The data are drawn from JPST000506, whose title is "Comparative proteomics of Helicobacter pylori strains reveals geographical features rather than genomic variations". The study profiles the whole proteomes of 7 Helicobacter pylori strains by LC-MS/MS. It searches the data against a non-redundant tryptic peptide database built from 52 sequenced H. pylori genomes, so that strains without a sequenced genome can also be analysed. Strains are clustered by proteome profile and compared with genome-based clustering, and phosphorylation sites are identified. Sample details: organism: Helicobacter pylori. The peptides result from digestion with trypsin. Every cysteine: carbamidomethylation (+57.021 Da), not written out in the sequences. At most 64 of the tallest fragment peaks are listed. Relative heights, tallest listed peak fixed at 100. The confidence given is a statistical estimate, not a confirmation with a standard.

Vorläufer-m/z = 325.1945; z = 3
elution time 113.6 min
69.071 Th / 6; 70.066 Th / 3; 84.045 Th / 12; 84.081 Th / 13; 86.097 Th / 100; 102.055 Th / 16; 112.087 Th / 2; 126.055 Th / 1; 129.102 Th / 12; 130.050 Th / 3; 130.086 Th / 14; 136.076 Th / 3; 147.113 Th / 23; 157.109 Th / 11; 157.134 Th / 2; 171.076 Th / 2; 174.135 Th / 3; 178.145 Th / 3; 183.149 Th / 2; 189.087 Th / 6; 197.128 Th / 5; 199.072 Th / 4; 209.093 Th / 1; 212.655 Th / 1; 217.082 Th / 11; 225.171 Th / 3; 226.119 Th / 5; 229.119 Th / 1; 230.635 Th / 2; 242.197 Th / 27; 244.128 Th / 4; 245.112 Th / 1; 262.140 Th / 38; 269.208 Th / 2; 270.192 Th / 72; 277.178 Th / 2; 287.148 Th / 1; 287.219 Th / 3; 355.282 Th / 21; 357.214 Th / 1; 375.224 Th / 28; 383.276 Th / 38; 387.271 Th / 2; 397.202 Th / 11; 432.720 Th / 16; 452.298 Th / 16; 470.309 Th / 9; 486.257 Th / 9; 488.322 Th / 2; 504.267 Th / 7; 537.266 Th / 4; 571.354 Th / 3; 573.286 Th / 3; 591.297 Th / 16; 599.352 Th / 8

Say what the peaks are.
147.11: y1+ | 262.14: y2+ | 375.22: y3+ | 504.27: y4+ | 591.30: y5+ | 270.19: b2+ | 383.28: b3+ | 470.31: b4+ | 599.35: b5+ | 129.10: y1-H2O+ | 130.09: y1-NH3+ | 244.13: y2-H2O+ | 245.11: y2-NH3+ | 357.21: y3-H2O+ | 486.26: y4-H2O+ | 573.29: y5-H2O+ | 287.15: y5-H2O++ | 452.30: b4-H2O+ | 242.20: a2+ | 355.28: a3+ | 571.35: a5+ | 189.09: internal SE-CO | 199.07: internal SE-H2O | 217.08: internal SE | 229.12: internal ID | 84.05: E-H2O immonium | 84.08: K-NH3 immonium | 86.10: L/I immonium | 102.06: E immonium | 112.09: R-NH3 immonium

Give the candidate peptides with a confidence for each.
RIISEIDK (99%)

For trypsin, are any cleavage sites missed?
1: after R1.

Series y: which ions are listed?
y1, y2, y3, y4 and y5.